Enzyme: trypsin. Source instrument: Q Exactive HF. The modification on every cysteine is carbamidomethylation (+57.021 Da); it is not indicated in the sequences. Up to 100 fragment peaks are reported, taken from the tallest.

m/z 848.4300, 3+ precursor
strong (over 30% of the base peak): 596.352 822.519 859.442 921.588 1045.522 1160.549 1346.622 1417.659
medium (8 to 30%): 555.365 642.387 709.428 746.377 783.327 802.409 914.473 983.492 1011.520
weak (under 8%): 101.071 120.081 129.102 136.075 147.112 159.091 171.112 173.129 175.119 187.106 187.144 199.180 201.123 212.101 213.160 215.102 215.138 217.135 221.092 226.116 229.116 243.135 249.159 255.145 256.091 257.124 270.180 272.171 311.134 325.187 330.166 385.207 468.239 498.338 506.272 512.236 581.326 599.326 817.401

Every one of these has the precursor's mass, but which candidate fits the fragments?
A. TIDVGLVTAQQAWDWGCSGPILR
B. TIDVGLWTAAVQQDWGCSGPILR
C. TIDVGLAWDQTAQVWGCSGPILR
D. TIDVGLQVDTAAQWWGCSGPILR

Option A.

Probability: 99%
Identified fragments: 101.071 Imm-Q | 159.091 Imm-W | 171.112 internal-GL | 173.129 internal-VT-CO | 175.119 y1 | 187.106 internal-DV-CO | 187.144 a2 | 201.123 internal-VT | 213.160 internal-LV | 215.102 internal-DV | 215.138 b2 | 229.116 internal-ID | 257.124 internal-QQ | 270.180 internal-VGL | 330.166 b3 | 385.207 internal-IDVG | 468.239 b5-H2O | 498.338 y4 | 555.365 y5 | 581.326 b6-H2O | 642.387 y6 | 802.409 y7 | 859.442 y8 | 1045.522 y9 | 1160.549 y10 | 1346.622 y11 | 1417.659 y12